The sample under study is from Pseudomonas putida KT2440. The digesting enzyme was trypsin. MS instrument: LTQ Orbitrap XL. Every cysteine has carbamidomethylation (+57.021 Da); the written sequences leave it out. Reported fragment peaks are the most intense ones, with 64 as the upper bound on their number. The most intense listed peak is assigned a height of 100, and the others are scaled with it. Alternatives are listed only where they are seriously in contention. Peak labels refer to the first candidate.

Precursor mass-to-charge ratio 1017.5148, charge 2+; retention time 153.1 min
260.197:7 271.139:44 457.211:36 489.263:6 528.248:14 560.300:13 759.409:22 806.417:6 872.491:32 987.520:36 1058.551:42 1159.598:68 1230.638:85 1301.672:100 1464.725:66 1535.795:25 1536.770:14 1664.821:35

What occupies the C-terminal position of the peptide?
Arginine (R)

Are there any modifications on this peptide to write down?
No modifications to list.

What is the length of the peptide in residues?
20 residues in total.

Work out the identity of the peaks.
759.409 y7+ | 872.491 y8+ | 987.520 y9+ | 1058.551 y10+ | 1159.598 y11+ | 1230.638 y12+ | 1301.672 y13+ | 1464.725 y14+ | 1535.795 y15+ | 1664.821 y16+ | 271.139 b3+

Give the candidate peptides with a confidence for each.
VNGVEAYAATADLSQAGLQR, probability 99%

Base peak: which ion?
What appears at m/z 1301.672 is y13+, namely the last 13 residues (AATADLSQAGLQR), charge 1+.

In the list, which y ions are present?
y7, y8, y9, y10, y11, y12, y13, y14, y15 and y16.